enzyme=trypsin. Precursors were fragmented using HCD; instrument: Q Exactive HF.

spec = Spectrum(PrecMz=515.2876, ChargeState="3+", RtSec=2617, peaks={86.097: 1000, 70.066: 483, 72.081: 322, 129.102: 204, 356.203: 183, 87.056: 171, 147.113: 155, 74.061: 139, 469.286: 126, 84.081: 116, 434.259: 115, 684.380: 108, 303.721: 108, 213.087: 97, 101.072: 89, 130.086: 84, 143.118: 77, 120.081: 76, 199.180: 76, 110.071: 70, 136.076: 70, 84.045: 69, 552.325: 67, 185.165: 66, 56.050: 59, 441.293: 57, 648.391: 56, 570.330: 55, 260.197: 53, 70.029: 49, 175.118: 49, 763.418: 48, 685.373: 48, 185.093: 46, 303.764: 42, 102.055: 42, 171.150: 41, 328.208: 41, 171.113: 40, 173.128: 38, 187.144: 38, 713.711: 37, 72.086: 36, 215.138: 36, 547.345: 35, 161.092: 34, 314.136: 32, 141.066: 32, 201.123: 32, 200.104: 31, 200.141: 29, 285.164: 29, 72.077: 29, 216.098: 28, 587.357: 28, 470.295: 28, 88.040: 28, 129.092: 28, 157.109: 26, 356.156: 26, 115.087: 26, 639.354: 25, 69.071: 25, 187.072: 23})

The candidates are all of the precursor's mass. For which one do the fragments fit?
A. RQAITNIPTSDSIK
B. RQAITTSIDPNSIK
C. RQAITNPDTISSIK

C fits best. Totals of matched b and y ions: 8 for A, 7 for B and 12 for C.

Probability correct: 99%
What each peak is:
mz,ion
70.066,imm(P)
74.061,y(1)++
84.045,imm(Q-NH3)
84.081,imm(K-NH3)
86.097,imm(L/I)
87.056,imm(N)
88.040,imm(D)
101.072,imm(Q)
129.102,y(1)-H2O
130.086,y(1)-NH3
147.113,y(1)
173.128,internal-IS-CO
185.093,internal-PD-CO
187.144,internal-IT-CO
200.104,internal-QA
201.123,internal-IS
213.087,internal-PD
215.138,internal-IT
216.098,internal-TN
260.197,y(2)
285.164,b(2)
314.136,internal-PDT
328.208,a(3)
356.203,b(3)
434.259,y(4)
441.293,a(4)
469.286,b(4)
547.345,y(5)
552.325,b(5)-H2O
570.330,b(5)
648.391,y(6)
684.380,b(6)
685.373,y(13)-H2O++
763.418,y(7)